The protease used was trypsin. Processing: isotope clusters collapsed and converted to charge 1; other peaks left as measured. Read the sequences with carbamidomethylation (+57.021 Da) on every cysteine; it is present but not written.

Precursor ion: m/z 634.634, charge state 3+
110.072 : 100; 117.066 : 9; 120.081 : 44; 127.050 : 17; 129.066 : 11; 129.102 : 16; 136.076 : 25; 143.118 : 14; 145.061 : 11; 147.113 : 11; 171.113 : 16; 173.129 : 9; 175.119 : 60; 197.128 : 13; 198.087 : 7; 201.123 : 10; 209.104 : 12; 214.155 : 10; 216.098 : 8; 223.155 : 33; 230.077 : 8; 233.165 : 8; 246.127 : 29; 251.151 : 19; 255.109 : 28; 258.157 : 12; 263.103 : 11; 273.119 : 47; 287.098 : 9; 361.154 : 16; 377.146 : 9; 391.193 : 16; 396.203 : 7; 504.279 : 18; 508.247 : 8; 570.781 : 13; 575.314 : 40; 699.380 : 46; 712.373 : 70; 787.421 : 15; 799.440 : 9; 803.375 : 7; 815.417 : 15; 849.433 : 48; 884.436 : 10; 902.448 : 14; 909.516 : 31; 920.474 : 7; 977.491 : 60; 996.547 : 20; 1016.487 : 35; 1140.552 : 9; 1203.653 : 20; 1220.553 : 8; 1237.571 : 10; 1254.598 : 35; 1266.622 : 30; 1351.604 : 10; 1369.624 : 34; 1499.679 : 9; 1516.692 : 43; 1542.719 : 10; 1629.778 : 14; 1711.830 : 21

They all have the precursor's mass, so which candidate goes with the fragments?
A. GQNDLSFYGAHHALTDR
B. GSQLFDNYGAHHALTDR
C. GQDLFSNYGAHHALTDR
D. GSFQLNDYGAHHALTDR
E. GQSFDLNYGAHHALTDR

Best fit: B
The matched b and y ions number 10 for A, 16 for B, 11 for C, 12 for D and 13 for E.

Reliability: 99%
Labelled peaks: 110.072 [immonium H], 117.066 [a2], 120.081 [immonium F], 127.050 [b2-H2O], 129.066 [int GA], 136.076 [immonium Y], 145.061 [b2], 175.119 [y1], 198.087 [int SQ-H2O], 209.104 [int AH], 216.098 [int SQ], 230.077 [int DN], 255.109 [b3-H2O], 263.103 [int FD], 273.119 [b3], 377.146 [int FDN], 391.193 [y3], 504.279 [y4], 570.781 [y10^2], 575.314 [y5], 712.373 [y6], 849.433 [y7], 920.474 [y8], 977.491 [y9], 1140.552 [y10], 1237.571 [y11-NH3], 1254.598 [y11], 1351.604 [y12-H2O], 1369.624 [y12], 1499.679 [y13-NH3], 1516.692 [y13], 1629.778 [y14]